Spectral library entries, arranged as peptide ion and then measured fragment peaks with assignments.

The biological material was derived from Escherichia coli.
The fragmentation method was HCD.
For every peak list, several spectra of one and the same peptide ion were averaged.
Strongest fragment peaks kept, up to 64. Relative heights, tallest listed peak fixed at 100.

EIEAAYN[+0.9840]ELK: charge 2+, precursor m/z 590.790
101.071	16	?
102.055	50	a1
104.053	10	?
110.071	78	?
112.087	11	?
115.087	26	?
120.081	42	?
129.066	18	?
129.102	78	y1-H2O
130.086	41	y1-NH3
136.076	71	imm Y
143.118	12	?
147.113	69	y1
155.045	18	?
155.082	13	?
157.134	12	?
158.092	19	?
159.092	15	?
159.113	33	?
166.086	29	?
173.092	11	?
175.119	75	?
185.165	9	?
187.108	21	?
197.129	53	?
201.087	15	?
201.124	10	?
204.135	24	?
207.113	9	?
215.139	100	a2
217.082	9	?
217.134	9	?
225.124	19	b2-H2O
226.119	9	?
245.077	16	?
260.197	32	y2
262.086	9	?
317.220	15	?
354.167	19	b3-H2O
371.229	13	y3-H2O
389.241	14	y3
408.141	12	internal-YN[+0.9840]E
409.221	11	?
443.157	15	?
445.298	10	?
458.238	8	?
504.267	38	y4
510.270	17	?
557.304	9	?
588.315	9	?
608.302	33	?
621.305	9	?
628.343	11	?
641.309	14	?
667.330	21	y5
675.346	12	?
738.367	15	y6
772.400	11	?
809.408	11	y7
813.365	18	?
892.426	13	?
893.431	19	?
938.454	10	y8
992.509	10	?
ID confidence: 0.99

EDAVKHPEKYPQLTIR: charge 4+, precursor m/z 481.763
136.077	9	imm Y
142.124	6	?
143.119	9	?
147.114	4	?
169.135	4	?
171.114	5	?
175.120	24	y1
177.104	8	?
181.062	4	?
187.145	100	?
197.130	3	?
199.073	3	?
199.109	6	?
218.152	4	?
226.120	3	?
227.104	3	?
231.126	12	?
233.167	3	?
240.136	3	?
242.157	6	?
256.155	7	?
272.162	9	?
288.205	4	y2
291.692	5	?
301.164	4	?
317.671	4	?
355.201	3	internal-PEK
364.229	5	y6++
384.190	3	?
389.254	18	y3
409.899	4	?
414.248	6	?
415.574	5	y10+++
445.750	3	?
463.784	3	?
473.257	3	?
477.264	3	precursor-H2O++++
477.514	3	precursor-NH3++++
502.339	16	y4
503.798	11	?
512.310	56	?
524.335	7	?
541.363	6	?
545.309	5	?
585.845	6	?
589.829	3	?
590.312	4	?
600.353	3	?
600.856	5	?
613.375	5	y5-NH3
614.356	88	?
622.858	5	y10++
623.367	3	y10++ isotope
630.399	4	y5
644.319	10	?
662.331	3	b6-H2O
692.380	6	?
727.452	13	y6
737.450	3	?
808.484	4	?
849.495	3	?
862.483	3	?
890.515	4	y7
909.532	3	?
ID confidence: 0.99

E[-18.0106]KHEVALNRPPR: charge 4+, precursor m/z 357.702
120.081	2	?
129.102	5	?
136.076	2	?
147.113	2	?
157.134	7	?
175.103	10	?
175.118	10	y1
183.113	6	?
185.130	2	?
189.100	5	b3++
195.113	2	?
201.124	3	?
222.124	5	b2-H2O
231.124	14	?
239.624	4	?
244.166	2	?
249.099	2	?
253.622	6	b4++
266.999	2	?
267.108	2	?
267.999	2	?
268.999	9	?
270.976	9	?
272.172	3	y2
280.153	5	?
285.010	21	?
287.007	100	?
288.202	3	?
289.159	12	?
299.025	2	?
301.024	9	?
302.163	2	?
302.270	2	?
303.159	2	b5++
305.017	2	?
319.033	3	?
320.189	11	y5++
324.678	2	?
324.987	5	?
341.017	16	?
342.997	4	?
353.200	6	precursor-H2O++++
353.450	6	precursor-NH3++++
369.225	12	y3
373.045	3	?
375.079	6	?
376.730	24	y6++
384.235	2	internal-LNR
389.095	6	?
412.249	50	y7++
429.144	3	?
455.271	3	internal-ALNR
460.230	2	?
461.783	12	y8++
478.239	2	a4
506.235	8	b4
508.299	2	y4-NH3
517.302	2	y9-H2O++
517.796	2	y9-NH3++
526.304	5	y9++
577.274	2	?
579.343	2	?
605.312	2	?
622.343	7	y5-NH3
ID confidence: 0.99

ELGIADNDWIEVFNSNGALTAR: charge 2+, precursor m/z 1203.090
175.119	13	y1
197.129	7	?
212.103	7	?
215.139	14	a2
225.124	13	b2-H2O
229.155	15	?
230.114	8	?
243.134	7	b2
244.130	10	?
246.156	9	y2
254.150	9	?
282.145	5	b3-H2O
301.114	6	internal-ADN
308.198	6	?
344.182	7	?
347.204	17	y3
367.234	22	?
371.192	5	?
385.246	9	a4
395.228	16	b4-H2O
413.240	6	b4
460.288	10	y4
466.267	12	b5-H2O
519.293	7	?
537.303	9	?
581.296	5	b6-H2O
583.326	15	?
586.247	6	?
588.349	13	y6
602.221	5	?
620.341	9	?
638.353	23	?
702.391	10	y7
789.422	22	y8
810.363	12	b8-H2O
811.350	10	b8-NH3
828.374	6	b8
834.471	7	?
852.484	33	?
886.431	7	y9-NH3
903.466	40	y9
926.502	45	?
996.444	9	b9-H2O
998.465	7	?
1014.454	7	b9
1015.471	5	b9 isotope
1033.507	8	y10-NH3
1050.534	89	y10
1149.603	46	y11
1220.628	12	?
1250.666	12	?
1260.634	9	y12-H2O
1261.624	12	y12-NH3
1278.647	100	y12
1332.704	8	?
1349.729	6	?
1391.731	51	y13
1507.801	14	?
1577.813	30	y14
1692.840	15	y15
1778.954	7	?
1806.883	13	y16
1921.917	17	y17
1992.950	21	y18
ID confidence: 0.99